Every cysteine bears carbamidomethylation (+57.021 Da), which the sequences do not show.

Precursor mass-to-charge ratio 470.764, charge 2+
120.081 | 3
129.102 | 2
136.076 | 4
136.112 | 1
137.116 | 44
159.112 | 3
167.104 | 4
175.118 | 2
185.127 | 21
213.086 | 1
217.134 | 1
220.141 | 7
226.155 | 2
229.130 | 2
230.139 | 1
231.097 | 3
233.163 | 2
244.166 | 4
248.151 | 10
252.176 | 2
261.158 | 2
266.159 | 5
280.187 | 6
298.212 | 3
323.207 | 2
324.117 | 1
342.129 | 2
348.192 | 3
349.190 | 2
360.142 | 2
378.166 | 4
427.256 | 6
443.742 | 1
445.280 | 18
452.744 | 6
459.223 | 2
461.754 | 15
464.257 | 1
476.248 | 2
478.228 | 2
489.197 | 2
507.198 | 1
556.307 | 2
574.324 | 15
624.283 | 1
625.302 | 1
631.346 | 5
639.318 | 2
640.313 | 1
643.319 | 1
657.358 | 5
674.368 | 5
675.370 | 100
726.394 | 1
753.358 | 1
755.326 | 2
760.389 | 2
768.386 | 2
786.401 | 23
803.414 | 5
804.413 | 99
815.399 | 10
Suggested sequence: K[Label:13C(6)15N(2)]ETEFLR[Label:13C(6)15N(4)]
ID confidence: very high
Runners-up: n/a
PTMs: a heavy SILAC label on K1 and a heavy SILAC label on R7
Formula: C29[13C]12H67N5[15N]6O13
Calculated mass: 939.5144 Da
Share of listed intensity explained: 66%
Backbone bonds with an ion: 6 of 6
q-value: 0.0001
Residues the ladder does not order: none
Explained peaks:
* 120.081 = imm(F)
* 185.127 = y1
* 213.086 = int ET-18
* 231.097 = int ET
* 233.163 = int FL-28
* 248.151 = b2-18
* 261.158 = int FL
* 266.159 = b2
* 298.212 = y2
* 342.129 = int ETE-18
* 360.142 = int ETE
* 378.166 = int TEF
* 445.280 = y3
* 556.307 = y4-18
* 574.324 = y4
* 625.302 = b5-18
* 643.319 = b5
* 657.358 = y5-18
* 675.370 = y5
* 786.401 = y6-18
* 804.413 = y6

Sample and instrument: The sample analysed here came from Homo sapiens. Experimental condition: strain: HEK293T; material: cells; extract: FLAG pull-down of PP7-tagged RNA. Proteins were cut into peptides with trypsin. Instrument and fragmentation method: Orbitrap Fusion, HCD.